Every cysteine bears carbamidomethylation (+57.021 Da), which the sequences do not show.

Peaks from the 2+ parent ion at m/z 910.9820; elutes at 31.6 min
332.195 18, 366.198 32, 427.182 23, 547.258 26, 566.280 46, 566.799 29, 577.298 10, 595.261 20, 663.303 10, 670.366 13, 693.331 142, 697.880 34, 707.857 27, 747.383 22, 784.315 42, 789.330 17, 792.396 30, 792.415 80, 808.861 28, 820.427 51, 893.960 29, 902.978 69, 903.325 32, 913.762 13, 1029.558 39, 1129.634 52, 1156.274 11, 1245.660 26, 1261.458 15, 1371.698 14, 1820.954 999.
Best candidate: [Delta:H(2)C(2)]-VGGSTHQVPIEIGSTQGK
ID confidence: 35%
Competing matches: something else, probability 65%
Measured neutral mass: 1819.949 Da
Fragment matches:
| m/z | ion |
|---|---|
| 1820.954 | precursor |
| 693.331 | b7 |
| 1029.558 | y10 |
| 792.396 | b8 |
| 547.258 | b6-18 |
| 332.195 | y3 |
| 1371.698 | b14-17 |
| 577.298 | y6 |

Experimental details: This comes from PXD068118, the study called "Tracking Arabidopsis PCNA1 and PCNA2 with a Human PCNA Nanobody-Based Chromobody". Origin (species): Arabidopsis thaliana. Sample conditions: material: flower buds; genotype: pPCNA1-PCNA1-TagRFP expressing; treatment: pull-down with RFP-Trap; extract: formaldehyde cross-linked RFP-Trap immunoprecipitate. Digestion protease: trypsin. Data were collected on timsTOF Pro 2.